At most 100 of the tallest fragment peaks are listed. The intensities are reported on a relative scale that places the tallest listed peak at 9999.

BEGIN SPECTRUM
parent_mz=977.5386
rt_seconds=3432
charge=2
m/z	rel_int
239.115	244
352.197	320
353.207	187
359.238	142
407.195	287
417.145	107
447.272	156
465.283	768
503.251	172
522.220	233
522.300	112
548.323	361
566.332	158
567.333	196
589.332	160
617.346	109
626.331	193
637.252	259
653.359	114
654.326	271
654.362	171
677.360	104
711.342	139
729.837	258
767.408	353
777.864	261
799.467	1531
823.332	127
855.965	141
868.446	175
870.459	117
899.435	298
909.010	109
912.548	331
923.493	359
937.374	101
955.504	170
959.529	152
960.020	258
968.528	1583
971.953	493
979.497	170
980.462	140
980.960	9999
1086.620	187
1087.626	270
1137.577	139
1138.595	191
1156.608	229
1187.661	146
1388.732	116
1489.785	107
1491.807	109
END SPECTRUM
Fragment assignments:
239.12  b2
352.20  b3
359.24  y3
447.27  b4-H2O
465.28  b4
548.32  b5-H2O
566.33  b5
589.33  y5
653.36  b6
767.41  b7
799.47  y7
868.45  b8
909.01  y17++
912.55  y8
968.53  precursor-H2O++
1086.62  y10
1137.58  b11-H2O
1138.60  b11-NH3
1187.66  y11
1388.73  y13
1489.79  y14
Leading candidate: HTILTSNTSSLPITEIAR (high, 99%)
Modifications: none
Formula: C84H144N24O29
Precursor error: +4.9 ppm
Matched intensity: 31%
Backbone bonds with an ion: 12 of 17

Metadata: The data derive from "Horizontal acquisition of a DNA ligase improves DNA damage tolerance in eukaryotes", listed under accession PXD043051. The sample was sourced from Adineta vaga. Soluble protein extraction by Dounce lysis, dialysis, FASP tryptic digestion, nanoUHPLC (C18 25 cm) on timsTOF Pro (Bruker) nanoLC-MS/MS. Sample details: material: whole animal soluble protein extract. Protein digestion was performed with trypsin. Data acquired on timsTOF Pro.